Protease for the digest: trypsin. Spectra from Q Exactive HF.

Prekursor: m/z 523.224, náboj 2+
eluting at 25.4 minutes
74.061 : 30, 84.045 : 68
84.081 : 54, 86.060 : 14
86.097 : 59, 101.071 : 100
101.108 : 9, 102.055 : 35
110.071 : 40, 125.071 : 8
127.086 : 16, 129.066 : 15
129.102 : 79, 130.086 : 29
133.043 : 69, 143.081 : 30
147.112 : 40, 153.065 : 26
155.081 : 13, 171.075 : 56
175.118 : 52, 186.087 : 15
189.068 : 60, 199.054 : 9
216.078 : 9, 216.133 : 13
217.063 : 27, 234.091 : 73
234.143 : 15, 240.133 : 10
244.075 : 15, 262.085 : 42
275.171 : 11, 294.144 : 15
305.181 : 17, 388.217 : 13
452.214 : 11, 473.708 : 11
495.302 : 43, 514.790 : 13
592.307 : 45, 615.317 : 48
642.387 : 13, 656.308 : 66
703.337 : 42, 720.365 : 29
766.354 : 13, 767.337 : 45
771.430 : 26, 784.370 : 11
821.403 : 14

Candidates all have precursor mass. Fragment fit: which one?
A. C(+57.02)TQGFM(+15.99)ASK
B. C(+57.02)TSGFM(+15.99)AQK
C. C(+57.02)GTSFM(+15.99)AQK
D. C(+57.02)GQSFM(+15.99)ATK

Choice A, C(+57.02)TQGFM(+15.99)ASK.

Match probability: 0.99
Matched peaks:
- 101.07: Imm-Q
- 129.10: y1-H2O
- 234.09: a2
- 133.04: a1
- 84.05: Imm-Q-NH3
- 656.31: y6
- 84.08: Imm-K-NH3
- 592.31: y6-CH4SO
- 767.34: y7-NH3
- 262.09: b2
- 147.11: y1
- 74.06: Imm-T
- 720.37: y7-CH4SO
- 130.09: y1-NH3
- 305.18: y3
- 244.08: b2-H2O
- 234.14: y2
- 388.22: y4-CH4SO
- 766.35: y7-H2O
- 216.13: y2-H2O
- 784.37: y7
- 452.21: y4
- 101.11: Imm-K